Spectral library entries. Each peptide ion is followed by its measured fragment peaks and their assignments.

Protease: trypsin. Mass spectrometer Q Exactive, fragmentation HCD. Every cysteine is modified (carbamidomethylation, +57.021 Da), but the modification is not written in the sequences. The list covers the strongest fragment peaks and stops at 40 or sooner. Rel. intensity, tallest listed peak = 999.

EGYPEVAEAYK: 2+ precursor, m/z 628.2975
```text
- 120.08|167
- 129.10|418 = y1-18
- 130.09|137 = y1-17
- 133.04|264
- 136.08|999 = Imm-Y
- 147.11|256 = y1
- 169.06|95 = b2-18
- 175.12|142
- 187.07|131 = b2
- 195.09|180
- 197.13|82
- 199.11|130
- 218.06|106
- 226.12|124
- 227.10|301
- 228.14|122
- 246.13|163
- 298.18|74
- 306.12|75
- 310.18|94 = y2
- 317.13|218
- 326.17|137 = int. PEV
- 370.21|122
- 381.21|109 = y3
- 438.18|176
- 453.73|151 = y8^2+
- 487.33|88
- 526.25|81 = int. PEVAE
- 543.35|115
- 581.29|122 = y5
- 586.39|122
- 597.29|86 = int. PEVAEA
- 608.29|105
- 680.36|149 = y6
- 809.41|129 = y7
- 825.34|295
- 906.46|289 = y8
- 938.44|76
- 1060.54|72
- 1117.56|208
```
Estimated probability: 99%

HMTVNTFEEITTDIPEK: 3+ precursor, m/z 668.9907
```text
- 120.08|999 = Imm-F
- 129.10|184 = y1-18
- 130.09|119 = y1-17
- 136.08|325
- 147.11|246 = y1
- 175.12|87
- 183.11|81 = int. TV-18
- 187.14|81 = int. IT-28
- 199.11|101 = int. PE-28
- 201.12|266 = int. TV
- 207.11|122
- 215.14|171 = int. IT
- 227.10|215 = int. PE
- 229.12|114 = int. DI
- 243.13|78 = int. EI
- 258.14|89 = y2-18
- 259.09|109 = int. EE
- 269.11|179 = b2
- 272.17|136
- 276.15|74 = y2
- 300.12|88
- 359.03|106
- 370.15|95 = b3
- 373.21|987 = y3
- 451.21|79 = b4-18
- 469.22|87 = b4
- 486.29|203 = y4
- 557.37|94
- 583.27|141 = b5
- 666.30|226 = b6-18
- 684.31|208 = b6
- 702.36|124 = y6
- 746.35|114
- 803.41|313 = y7
- 861.38|110
- 906.49|84
- 916.51|86 = y8
- 960.45|116
- 1008.44|179
- 1089.47|169 = b9
```
Estimated probability: 99%

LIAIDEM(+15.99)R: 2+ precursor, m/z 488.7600
```text
- 120.08|231
- 129.10|545
- 130.09|128
- 136.08|277
- 143.12|66
- 147.11|191
- 157.13|156
- 158.09|95 = y1-17
- 159.08|71
- 159.09|69
- 173.13|102
- 175.12|276 = y1
- 176.02|79
- 178.05|86
- 185.13|75
- 186.09|69
- 199.18|928 = a2
- 201.12|151
- 210.02|107
- 212.10|65
- 227.18|297 = b2
- 229.12|91
- 258.16|181 = y2-64
- 261.02|168
- 278.05|122
- 294.15|66
- 315.20|110
- 387.20|224 = y3-64
- 451.20|83 = y3
- 456.21|79
- 462.23|85
- 502.23|129 = y4-64
- 550.27|89
- 566.22|94 = y4
- 615.31|151 = y5-64
- 659.33|82
- 679.31|123 = y5
- 686.35|999 = y6-64
- 750.34|341 = y6
- 799.43|67 = y7-64
```
Estimated probability: 99%

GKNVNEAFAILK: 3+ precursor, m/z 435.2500
```text
- 120.08|999 = Imm-F
- 129.10|741 = y1-18
- 130.09|102 = y1-17
- 136.08|109
- 147.11|187 = y1
- 157.10|107
- 157.13|47
- 158.09|43
- 169.10|36 = b2-17
- 175.12|201
- 185.13|50
- 185.16|136
- 186.12|156 = b2
- 191.12|67 = b4-18^2+
- 207.11|48
- 211.14|41
- 213.16|38
- 219.11|125
- 219.15|32
- 233.16|198
- 242.19|36 = y2-18
- 256.17|67
- 257.16|39
- 260.20|185 = y2
- 290.15|61 = int. AFA
- 332.20|75 = int. FAI
- 359.24|75
- 363.19|64
- 373.28|53 = y3
- 387.27|166
- 444.32|103 = y4
- 472.32|62
- 502.30|340
- 591.39|137 = y5
- 609.32|79
- 615.38|332
- 635.35|38
- 714.45|251
- 730.41|72
- 859.45|112
```
Estimated probability: 99%

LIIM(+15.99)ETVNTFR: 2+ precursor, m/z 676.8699
```text
- 120.08|719 = Imm-F
- 129.10|301
- 130.09|134
- 136.08|269
- 143.12|149
- 147.11|190
- 169.13|132
- 173.13|149
- 175.12|243 = y1
- 176.11|366
- 180.10|449
- 183.11|177
- 187.14|226
- 197.13|175
- 199.18|999 = a2
- 201.12|348
- 211.11|152
- 221.13|307
- 227.18|598 = b2
- 229.12|174
- 231.11|276
- 249.12|236
- 261.13|214
- 346.21|240
- 475.25|243
- 537.28|210 = y4
- 548.28|164
- 588.34|145
- 636.35|236 = y5
- 659.37|250
- 737.39|412 = y6
- 764.36|121
- 866.44|628 = y7
- 949.48|546 = y8-64
- 991.48|406
- 1013.48|301 = y8
- 1026.46|141
- 1062.56|561 = y9-64
- 1104.58|132
- 1126.55|212 = y9
```
Estimated probability: 90%

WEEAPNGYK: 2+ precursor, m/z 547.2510
```text
- 120.08|281
- 129.10|747 = y1-18
- 130.07|362
- 130.09|334 = y1-17
- 132.08|306
- 136.08|352 = Imm-Y
- 142.03|169
- 147.11|463 = y1
- 158.09|109
- 159.09|768 = Imm-W
- 160.04|118
- 160.08|137
- 170.06|999
- 175.12|139
- 185.16|131
- 186.09|122
- 204.13|139
- 212.10|136 = int. PN
- 216.10|386
- 225.10|156
- 246.18|111
- 253.10|106
- 269.13|175 = int. PNG
- 271.11|154
- 284.16|203
- 299.10|203
- 316.13|109 = b2
- 333.21|177
- 367.20|188 = y3
- 387.17|117
- 529.33|118
- 561.27|172 = y5-17
- 578.29|716 = y5
- 649.33|284 = y6
- 682.31|117
- 760.36|152 = y7-18
- 778.37|312 = y7
- 781.39|147
- 889.41|105
- 907.42|357 = y8
```
Estimated probability: 99%